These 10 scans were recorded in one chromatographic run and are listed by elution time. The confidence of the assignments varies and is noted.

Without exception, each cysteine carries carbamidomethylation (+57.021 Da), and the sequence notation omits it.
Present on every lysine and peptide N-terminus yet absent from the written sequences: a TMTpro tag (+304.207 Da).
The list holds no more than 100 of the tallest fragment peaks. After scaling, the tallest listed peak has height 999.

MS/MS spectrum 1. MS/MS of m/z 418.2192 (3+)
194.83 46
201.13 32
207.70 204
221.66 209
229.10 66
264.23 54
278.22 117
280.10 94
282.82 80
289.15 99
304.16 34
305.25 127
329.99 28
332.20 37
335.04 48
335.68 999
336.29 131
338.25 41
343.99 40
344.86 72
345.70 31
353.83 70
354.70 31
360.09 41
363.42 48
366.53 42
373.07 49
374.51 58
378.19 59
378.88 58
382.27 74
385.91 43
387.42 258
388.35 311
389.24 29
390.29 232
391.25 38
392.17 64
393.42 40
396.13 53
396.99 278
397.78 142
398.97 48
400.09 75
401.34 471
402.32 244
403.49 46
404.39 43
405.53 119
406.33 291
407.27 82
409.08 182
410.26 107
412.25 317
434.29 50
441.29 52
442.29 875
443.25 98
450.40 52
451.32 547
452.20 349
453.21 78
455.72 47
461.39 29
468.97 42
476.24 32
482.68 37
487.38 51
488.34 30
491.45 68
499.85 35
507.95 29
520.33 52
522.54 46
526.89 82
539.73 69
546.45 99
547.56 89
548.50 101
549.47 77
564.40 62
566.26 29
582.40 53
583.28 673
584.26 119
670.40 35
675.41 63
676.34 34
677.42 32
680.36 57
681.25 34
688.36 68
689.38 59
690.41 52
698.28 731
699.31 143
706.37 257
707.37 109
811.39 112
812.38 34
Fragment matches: 289.15 [y2 +NR], 583.28 [y4 +MY], 698.28 [y5 +D], 811.39 [y6 +L], 406.33 [y6++], 442.29 [b1 +H], 221.66 [b1++], 278.22 [b2++ +L], 670.40 [b3 +D], 335.68 [b3++], 401.34 [b4++ +M], 412.25 [prec-H2O+++], 443.25 [b1 iso1], 584.26 [y4 iso1], 699.31 [y5 iso1], 812.38 [y6 iso1]
Candidate: HLDMYNR
Match confidence: almost certain, 99%
Modifications: only the fixed ones; Elemental formula: C48[13C]7H86N14[15N]2O15S; Species: Homo sapiens

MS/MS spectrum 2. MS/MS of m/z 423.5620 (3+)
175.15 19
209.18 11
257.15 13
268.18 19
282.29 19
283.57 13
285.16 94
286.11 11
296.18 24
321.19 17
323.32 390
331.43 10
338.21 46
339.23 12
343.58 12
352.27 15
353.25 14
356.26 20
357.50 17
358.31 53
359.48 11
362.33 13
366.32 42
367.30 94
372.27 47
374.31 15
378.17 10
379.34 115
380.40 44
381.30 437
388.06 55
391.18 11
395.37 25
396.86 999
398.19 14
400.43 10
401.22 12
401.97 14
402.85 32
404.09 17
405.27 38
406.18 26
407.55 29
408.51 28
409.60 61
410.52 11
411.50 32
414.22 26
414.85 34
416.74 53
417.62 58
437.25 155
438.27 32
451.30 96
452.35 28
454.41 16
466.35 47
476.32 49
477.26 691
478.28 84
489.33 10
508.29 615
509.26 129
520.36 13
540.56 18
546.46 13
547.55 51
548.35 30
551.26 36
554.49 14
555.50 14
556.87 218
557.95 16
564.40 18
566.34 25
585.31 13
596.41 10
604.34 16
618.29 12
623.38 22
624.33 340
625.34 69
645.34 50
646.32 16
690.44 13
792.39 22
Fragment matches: 338.21 [y2 +YR], 437.25 [y3 +V], 508.29 [y4 +A], 645.34 [y5 +H], 323.32 [y5++], 792.39 [y6 +F], 396.86 [y6++], 477.26 [b2 +GN(deam)], 624.33 [b3 +F], 381.30 [b4++ +H], 416.74 [b5++ +A], 466.35 [b6++ +V], 438.27 [y3 iso1], 478.28 [b2 iso1], 509.26 [y4 iso1], 625.34 [b3 iso1], 646.32 [y5 iso1]
Candidate: GN(deam)FHAVYR
Match confidence: almost certain, 99%
Modifications: deamidation on N2; Elemental formula: C52[13C]7H86N14[15N]2O15; Species: Homo sapiens

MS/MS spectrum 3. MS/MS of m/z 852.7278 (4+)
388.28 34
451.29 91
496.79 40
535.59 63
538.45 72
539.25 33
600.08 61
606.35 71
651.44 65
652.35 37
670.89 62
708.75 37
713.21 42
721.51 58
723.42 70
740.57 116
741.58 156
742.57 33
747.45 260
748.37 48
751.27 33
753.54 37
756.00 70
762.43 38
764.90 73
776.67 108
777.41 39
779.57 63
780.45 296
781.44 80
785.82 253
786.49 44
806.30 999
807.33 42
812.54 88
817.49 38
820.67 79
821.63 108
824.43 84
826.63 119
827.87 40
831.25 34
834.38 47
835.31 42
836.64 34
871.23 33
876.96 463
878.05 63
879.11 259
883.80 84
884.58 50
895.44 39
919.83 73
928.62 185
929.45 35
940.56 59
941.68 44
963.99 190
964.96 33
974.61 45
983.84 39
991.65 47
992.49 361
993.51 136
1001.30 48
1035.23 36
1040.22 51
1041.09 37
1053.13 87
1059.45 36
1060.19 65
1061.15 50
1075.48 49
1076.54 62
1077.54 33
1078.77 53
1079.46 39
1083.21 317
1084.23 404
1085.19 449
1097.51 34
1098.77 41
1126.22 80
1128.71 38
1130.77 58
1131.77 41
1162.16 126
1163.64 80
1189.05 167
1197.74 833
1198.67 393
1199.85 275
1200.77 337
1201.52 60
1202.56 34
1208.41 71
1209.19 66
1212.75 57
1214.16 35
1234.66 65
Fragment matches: 451.29 [y1 +K], 651.44 [y3 +VT], 780.45 [y4 +E], 895.44 [y5 +N(deam)], 741.58 [y8++ +GKP], 826.63 [y10++ +VA], 883.80 [y11++ +D], 1163.64 [y16++], 821.63 [b9++], 879.11 [b10++ +D], 928.62 [b11++ +V], 963.99 [b12++ +A], 806.30 [b14+++ +GK], 876.96 [b16+++ +PN(deam)], 781.44 [y4 iso1]
Candidate: ESKEEETSIDVAGKPN(deam)EVTK
Match confidence: almost certain, 98%
Modifications: deamidation on N16; Elemental formula: C123[13C]28H251N27[15N]8O51; Species: Homo sapiens

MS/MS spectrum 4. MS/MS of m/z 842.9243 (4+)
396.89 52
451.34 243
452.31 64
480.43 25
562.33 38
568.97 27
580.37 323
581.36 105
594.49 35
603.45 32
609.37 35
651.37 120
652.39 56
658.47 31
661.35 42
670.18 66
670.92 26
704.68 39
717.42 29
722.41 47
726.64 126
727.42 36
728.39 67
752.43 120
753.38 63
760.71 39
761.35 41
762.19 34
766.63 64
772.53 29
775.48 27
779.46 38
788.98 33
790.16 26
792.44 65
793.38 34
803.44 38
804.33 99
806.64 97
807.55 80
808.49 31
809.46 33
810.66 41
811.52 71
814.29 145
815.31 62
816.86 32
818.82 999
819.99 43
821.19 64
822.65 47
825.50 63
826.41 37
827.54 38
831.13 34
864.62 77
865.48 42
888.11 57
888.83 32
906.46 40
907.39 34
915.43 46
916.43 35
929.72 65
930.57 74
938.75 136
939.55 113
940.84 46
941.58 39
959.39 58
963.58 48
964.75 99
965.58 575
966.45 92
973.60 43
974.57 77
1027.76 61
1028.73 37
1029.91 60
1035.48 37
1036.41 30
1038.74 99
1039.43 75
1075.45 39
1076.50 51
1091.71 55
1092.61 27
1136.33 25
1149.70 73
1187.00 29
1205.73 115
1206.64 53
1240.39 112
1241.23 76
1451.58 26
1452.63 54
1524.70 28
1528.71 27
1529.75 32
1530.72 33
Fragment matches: 451.34 [y1 +K], 580.37 [y2 +E], 792.44 [y4 +PD], 959.39 [y5 +S(ph)], 1205.73 [b17++], 974.57 [y6-H3PO4], 1240.39 [b18-H3PO4++], 822.65 [a2], 818.82 [prec-H3PO4++++], 452.31 [y1 iso1], 581.36 [y2 iso1], 793.38 [y4 iso1]
Candidate: LKETCVSGEDPTQGADLS(ph)PDEK
Match confidence: almost certain, 98%
Modifications: phosphorylation on S18; Elemental formula: C121[13C]21H234N29[15N]6O53PS; Species: Homo sapiens

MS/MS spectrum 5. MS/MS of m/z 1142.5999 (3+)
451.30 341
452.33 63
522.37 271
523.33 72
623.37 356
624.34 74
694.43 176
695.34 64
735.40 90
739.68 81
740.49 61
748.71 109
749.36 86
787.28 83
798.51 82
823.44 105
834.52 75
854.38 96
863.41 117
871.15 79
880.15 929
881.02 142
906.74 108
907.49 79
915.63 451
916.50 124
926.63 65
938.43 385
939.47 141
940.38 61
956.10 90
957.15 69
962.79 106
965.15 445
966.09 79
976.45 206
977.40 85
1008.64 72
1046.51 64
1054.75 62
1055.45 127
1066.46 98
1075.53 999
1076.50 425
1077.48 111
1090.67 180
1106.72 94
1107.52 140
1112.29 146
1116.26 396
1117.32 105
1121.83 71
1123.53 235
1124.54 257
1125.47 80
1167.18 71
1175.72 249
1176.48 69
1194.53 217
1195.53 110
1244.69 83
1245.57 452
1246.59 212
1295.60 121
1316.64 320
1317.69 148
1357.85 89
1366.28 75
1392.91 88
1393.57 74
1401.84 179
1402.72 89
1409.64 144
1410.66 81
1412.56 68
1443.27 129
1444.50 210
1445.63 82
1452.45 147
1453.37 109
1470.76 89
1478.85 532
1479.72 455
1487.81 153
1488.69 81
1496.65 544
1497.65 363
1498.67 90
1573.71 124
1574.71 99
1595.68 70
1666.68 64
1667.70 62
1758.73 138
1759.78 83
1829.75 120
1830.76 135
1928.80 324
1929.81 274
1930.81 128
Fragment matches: 451.30 [y1 +K], 522.37 [y2 +A], 623.37 [y3 +T], 694.43 [y4 +A], 823.44 [y5 +E], 938.43 [y6 +D], 1066.46 [y7 +Q], 1123.53 [y8 +G], 1194.53 [y9 +A], 1295.60 [y10 +T], 1409.64 [y11 +N], 1496.65 [y12 +S], 1595.68 [y13 +V], 798.51 [y13++], 1666.68 [y14 +A], 926.63 [y16++ +NA], 1055.45 [y18++ +QE], 1090.67 [y19++ +A], 1175.72 [y21++ +GL], 735.40 [b5], 863.41 [b6 +Q], 976.45 [b7 +L], 1075.53 [b8 +V], 1245.57 [b10 +GL], 1316.64 [b11 +A], 1573.71 [b13 +QE], 1758.73 [b15 +NA], 880.15 [b15++], 1829.75 [b16 +A], 915.63 [b16++], 965.15 [b17++ +V], 1008.64 [b18++ +S], 1116.26 [b20++ +NT], 1366.28 [b25++], 1401.84 [b26++ +A], 1487.81 [b28++ +TA], 956.10 [b17-H2O++], 1443.27 [b27-H2O++], 1478.85 [b28-H2O++], 452.33 [y1 iso1], 523.33 [y2 iso1], 624.34 [y3 iso1], 695.34 [y4 iso1], 939.47 [y6 iso1], 977.40 [b7 iso1], 1076.50 [b8 iso1], 1195.53 [y9 iso1], 1246.59 [b10 iso1], 1317.69 [b11 iso1], 1410.66 [y11 iso1], 1497.65 [y12 iso1], 1574.71 [b13 iso1], 1667.70 [y14 iso1], 1759.78 [b15 iso1], 1830.76 [b16 iso1]
Candidate: NTGSAQLVGLAQENAAVSNTAGQDEATAK selected as M+1
Match confidence: almost certain, 99%
Modifications: only the fixed ones; Elemental formula: C130[13C]14H240N38[15N]4O53; Species: Homo sapiens

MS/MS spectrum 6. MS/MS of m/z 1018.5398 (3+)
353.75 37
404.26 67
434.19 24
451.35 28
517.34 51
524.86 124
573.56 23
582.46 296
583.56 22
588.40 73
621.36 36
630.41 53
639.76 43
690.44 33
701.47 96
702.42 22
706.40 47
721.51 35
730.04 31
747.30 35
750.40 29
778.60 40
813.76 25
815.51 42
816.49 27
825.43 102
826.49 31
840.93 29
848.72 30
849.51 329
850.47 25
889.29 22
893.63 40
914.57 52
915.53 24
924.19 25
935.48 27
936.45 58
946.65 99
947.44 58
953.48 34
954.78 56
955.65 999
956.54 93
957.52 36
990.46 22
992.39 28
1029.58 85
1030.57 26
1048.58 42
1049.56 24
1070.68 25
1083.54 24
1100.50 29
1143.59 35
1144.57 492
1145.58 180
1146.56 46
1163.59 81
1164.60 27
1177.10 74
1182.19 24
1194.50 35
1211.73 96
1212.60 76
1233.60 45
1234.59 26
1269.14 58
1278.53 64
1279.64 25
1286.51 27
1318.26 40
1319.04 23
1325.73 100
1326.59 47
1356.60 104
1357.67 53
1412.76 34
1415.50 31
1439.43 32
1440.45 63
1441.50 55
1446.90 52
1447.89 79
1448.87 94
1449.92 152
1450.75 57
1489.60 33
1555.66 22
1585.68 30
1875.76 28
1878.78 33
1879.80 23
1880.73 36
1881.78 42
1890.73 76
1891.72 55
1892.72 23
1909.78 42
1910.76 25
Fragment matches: 706.40 [y3 +VKR], 935.48 [y5 +ND], 1048.58 [y6 +I], 524.86 [y6++], 1163.59 [y7 +D], 582.46 [y7++], 1278.53 [y8 +N(deam)], 1555.66 [y10 +NY], 849.51 [y12++ +AA], 1909.78 [y14 +PD], 955.65 [y14++], 1070.68 [y16++ +DD], 1177.10 [y18++ +NV], 1233.60 [y19++ +I], 1269.14 [y20++ +A], 1325.73 [y21++ +I], 404.26 [b1 +V], 517.34 [b2 +I], 588.40 [b3 +A], 701.47 [b4 +I], 815.51 [b5 +N], 914.57 [b6 +V], 1029.58 [b7 +D], 1144.57 [b8 +D], 1356.60 [b10 +PD], 1890.73 [b15], 702.42 [b4 iso1], 816.49 [b5 iso1], 915.53 [b6 iso1], 1049.56 [y6 iso1], 1145.58 [b8 iso1], 1164.60 [y7 iso1], 1279.64 [y8 iso1], 1357.67 [b10 iso1], 1891.72 [b15 iso1], 1910.76 [y14 iso1]
Candidate: VIAINVDDPDAANYN(deam)DINDVKR
Match confidence: almost certain, 98%
Modifications: deamidation on N15; Elemental formula: C120[13C]14H215N31[15N]4O45; Species: Homo sapiens

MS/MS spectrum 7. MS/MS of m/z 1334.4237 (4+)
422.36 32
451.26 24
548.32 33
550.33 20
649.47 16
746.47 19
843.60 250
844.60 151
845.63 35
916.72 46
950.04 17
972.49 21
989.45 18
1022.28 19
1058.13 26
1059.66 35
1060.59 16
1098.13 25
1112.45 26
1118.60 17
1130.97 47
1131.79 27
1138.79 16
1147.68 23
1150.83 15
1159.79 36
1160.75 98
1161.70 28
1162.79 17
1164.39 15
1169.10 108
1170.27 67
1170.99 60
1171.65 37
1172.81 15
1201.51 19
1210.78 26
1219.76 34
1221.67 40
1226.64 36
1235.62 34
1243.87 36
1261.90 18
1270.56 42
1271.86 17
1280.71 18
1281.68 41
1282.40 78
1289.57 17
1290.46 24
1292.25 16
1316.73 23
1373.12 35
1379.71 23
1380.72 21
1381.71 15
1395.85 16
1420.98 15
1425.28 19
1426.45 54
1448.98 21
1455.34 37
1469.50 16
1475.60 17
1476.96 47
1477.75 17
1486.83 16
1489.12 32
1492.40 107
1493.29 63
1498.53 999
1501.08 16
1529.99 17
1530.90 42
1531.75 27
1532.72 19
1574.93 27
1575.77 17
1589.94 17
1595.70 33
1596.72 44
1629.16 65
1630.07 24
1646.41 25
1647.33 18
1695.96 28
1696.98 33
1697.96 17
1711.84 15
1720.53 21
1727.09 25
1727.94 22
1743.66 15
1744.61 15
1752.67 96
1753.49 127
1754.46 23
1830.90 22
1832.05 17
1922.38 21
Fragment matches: 451.26 [y1 +K], 843.60 [y5], 422.36 [y5++], 1059.66 [y7 +SE], 1219.76 [y8 +C], 1379.71 [y9 +C], 1830.90 [y13], 548.32 [b2 +QD], 1646.41 [b24++], 1695.96 [b25++ +V], 1752.67 [b26++ +L], 844.60 [y5 iso1], 1060.59 [y7 iso1], 1380.72 [y9 iso1], 1832.05 [y13 iso1]
Candidate: QDM(ox)GEEAEEEPQ(deam)KVNGEVSHVDIDVLPQIICCSEPPVVK selected as M+1
Match confidence: about even, 40%
Close rivals: Q(deam)DM(ox)GEEAEEEPQKVNGEVSHVDIDVLPQIICCSEPPVVK selected as M+1 [less likely, 15%]; QDM(ox)GEEAEEEPQKVN(deam)GEVSHVDIDVLPQ(deam)IICCSEPPVVK [less likely, 15%]; QDM(ox)GEEAEEEPQ(deam)KVN(deam)GEVSHVDIDVLPQIICCSEPPVVK [less likely, 10%]
Species: Homo sapiens

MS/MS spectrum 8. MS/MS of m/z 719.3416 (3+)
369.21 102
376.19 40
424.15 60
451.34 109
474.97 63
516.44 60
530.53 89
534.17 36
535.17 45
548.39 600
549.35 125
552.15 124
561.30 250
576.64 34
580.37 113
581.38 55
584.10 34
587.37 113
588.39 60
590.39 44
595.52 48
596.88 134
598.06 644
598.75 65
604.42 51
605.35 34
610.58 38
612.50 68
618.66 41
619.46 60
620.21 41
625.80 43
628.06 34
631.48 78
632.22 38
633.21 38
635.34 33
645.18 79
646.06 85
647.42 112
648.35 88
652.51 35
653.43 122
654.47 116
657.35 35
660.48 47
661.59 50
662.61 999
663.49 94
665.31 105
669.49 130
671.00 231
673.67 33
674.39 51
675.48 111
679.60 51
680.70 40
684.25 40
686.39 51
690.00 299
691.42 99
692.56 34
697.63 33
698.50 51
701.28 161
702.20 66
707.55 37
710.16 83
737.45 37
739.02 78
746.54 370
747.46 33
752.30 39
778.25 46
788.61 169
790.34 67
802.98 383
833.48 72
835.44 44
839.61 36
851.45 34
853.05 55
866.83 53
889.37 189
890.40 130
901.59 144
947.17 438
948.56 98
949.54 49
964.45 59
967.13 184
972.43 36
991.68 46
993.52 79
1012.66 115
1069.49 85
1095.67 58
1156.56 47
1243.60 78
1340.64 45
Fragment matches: 424.15 [y3 +CMN], 552.15 [y4 +Q], 665.31 [y5 +L], 778.25 [y6 +L], 964.45 [y8 +DA], 604.42 [b3 +GIE], 675.48 [b4 +A], 835.44 [b5 +C], 561.30 [b8++ +TNA], 596.88 [b9++ +A], 690.00 [b11++ +DA], 746.54 [b12++ +L], 802.98 [b13++ +L], 947.17 [b15++ +QC], 1012.66 [b16++ +M], 657.35 [b4-H2O], 647.42 [a4 or y5-H2O]
Candidate: GIEACTNAADALLQCMN
Match confidence: highly likely, 90%
Modifications: only the fixed ones; Elemental formula: C81[13C]7H147N23[15N]2O31S3; Species: Homo sapiens

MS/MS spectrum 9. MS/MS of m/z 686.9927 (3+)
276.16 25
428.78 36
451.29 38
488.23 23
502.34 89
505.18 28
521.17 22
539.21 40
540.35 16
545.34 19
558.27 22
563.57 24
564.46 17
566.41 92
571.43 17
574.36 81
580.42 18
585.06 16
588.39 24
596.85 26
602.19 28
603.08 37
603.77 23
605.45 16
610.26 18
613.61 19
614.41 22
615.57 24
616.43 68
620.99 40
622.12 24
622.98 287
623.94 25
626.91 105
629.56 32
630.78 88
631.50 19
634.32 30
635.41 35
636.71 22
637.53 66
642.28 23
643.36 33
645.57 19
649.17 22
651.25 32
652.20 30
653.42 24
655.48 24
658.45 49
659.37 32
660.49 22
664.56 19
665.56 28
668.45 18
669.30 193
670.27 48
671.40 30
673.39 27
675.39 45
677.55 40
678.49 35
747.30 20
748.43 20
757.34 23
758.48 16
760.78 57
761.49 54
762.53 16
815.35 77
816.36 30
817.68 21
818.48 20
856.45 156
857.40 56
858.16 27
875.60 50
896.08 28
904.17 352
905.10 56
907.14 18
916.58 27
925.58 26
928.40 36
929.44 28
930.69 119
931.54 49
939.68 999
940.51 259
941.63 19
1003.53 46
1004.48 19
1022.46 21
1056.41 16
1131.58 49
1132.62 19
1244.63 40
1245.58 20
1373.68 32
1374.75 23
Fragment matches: 539.21 [y5], 815.35 [y7 +EF], 928.40 [y8 +L], 642.28 [b3 +SSY], 757.34 [b4 +D], 856.45 [b5 +V], 1003.53 [b6 +F], 502.34 [b6++], 1131.58 [b7 +Q], 566.41 [b7++], 1244.63 [b8 +L], 622.98 [b8++], 1373.68 [b9 +E], 904.17 [b13++], 939.68 [b14++ +A], 521.17 [y5-H2O], 669.30 [y6-NH3], 930.69 [b14-H2O++], 451.29 [a2], 540.35 [y5 iso1], 670.27 [y6-NH3 iso1], 816.36 [y7 iso1], 857.40 [b5 iso1], 1004.48 [b6 iso1], 1132.62 [b7 iso1], 1245.58 [b8 iso1], 1374.75 [b9 iso1]
Candidate: SSYDVFQLEFNDGAY
Match confidence: highly likely, 90%
Modifications: only the fixed ones; Elemental formula: C88[13C]7H132N18[15N]2O31; Species: Homo sapiens

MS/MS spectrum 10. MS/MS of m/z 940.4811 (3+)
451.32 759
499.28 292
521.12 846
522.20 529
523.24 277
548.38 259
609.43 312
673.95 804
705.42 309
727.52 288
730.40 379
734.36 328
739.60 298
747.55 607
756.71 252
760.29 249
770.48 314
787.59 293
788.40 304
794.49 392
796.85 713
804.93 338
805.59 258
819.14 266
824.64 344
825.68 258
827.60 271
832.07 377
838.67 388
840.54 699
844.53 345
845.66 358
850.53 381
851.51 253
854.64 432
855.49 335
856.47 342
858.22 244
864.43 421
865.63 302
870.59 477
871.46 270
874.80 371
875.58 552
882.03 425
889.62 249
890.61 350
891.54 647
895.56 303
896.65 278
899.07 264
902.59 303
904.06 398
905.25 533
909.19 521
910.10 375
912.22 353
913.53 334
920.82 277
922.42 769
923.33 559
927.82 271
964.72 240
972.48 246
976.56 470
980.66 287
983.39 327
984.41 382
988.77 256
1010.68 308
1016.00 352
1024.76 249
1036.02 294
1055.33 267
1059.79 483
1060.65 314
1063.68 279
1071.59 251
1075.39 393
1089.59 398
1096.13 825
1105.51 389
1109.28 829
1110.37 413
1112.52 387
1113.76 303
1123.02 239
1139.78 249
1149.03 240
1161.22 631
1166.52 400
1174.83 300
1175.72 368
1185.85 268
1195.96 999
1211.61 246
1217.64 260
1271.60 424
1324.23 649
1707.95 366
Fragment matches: 499.28 [y4], 727.52 [y6 +DI], 984.41 [y8 +EQ], 1112.52 [y9 +Q], 1211.61 [y10 +V], 922.42 [y15++], 705.42 [b4], 976.56 [b7 +TGL], 1089.59 [b8 +L], 1217.64 [b9 +Q], 747.55 [b11++ +EF], 804.93 [b12++ +D], 1707.95 [b13 +V], 854.64 [b13++], 983.39 [b15++ +QE], 1161.22 [b18++ +QDI], 1071.59 [b8-H2O]
Candidate: GETITGLLQEFDVQEQDIETLH
Match confidence: highly likely, 90%
Modifications: only the fixed ones; Elemental formula: C117[13C]7H196N28[15N]2O44; Species: Homo sapiens

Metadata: The sample was taken from Homo sapiens. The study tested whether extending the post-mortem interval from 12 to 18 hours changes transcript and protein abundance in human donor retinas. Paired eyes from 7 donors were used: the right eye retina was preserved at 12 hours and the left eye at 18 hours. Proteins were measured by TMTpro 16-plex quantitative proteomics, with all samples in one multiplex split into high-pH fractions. Conditions of this sample: material: retina (macular punch inferior to fovea); mixed in multiplex: post-mortem interval 12 h and 18 h, 7 donors; fraction: high pH fraction 22% acetonitrile. Digestion enzyme: trypsin. Instrument and fragmentation method: Orbitrap Eclipse, CID. Fragment tolerance: 0.5 m/z.